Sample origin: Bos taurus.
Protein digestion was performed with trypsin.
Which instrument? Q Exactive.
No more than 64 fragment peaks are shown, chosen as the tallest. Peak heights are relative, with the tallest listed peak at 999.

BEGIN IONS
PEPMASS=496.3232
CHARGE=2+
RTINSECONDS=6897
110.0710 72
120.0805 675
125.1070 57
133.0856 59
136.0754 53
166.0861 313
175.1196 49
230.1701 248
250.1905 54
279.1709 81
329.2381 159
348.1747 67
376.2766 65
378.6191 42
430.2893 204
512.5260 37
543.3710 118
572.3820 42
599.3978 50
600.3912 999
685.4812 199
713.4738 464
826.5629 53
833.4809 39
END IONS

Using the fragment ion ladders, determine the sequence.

With m/z 496.3232 and charge 2+, the precursor has a neutral mass of 990.632 Da.

The b ladder begins at 1.007 (a proton) and is read from the N-terminus:
b1 329.2381: +328.2308 = V with the terminal +229.16
b2 430.2893: +101.0512 = T
b3 543.3710: +113.0817 = L/I
b4 600.3912: +57.0202 = G
b5 713.4738: +113.0826 = L/I
b6 826.5629: +113.0891 = L/I
From the last b ion up to MH+ less water: 147.07 = F

Calculated mass 990.632 Da; matched peptide [+229.1629]-VTIGLLF. The steps do not tell L from I, so the letters chosen there are not shown by the ladders.

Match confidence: 99%
Assignments: 120.08: immonium F, 166.09: y1, 230.17: intact tag, 279.17: y2, 329.24: b1, 430.29: b2, 543.37: b3, 600.39: b4, 685.48: a5, 713.47: b5, 826.56: b6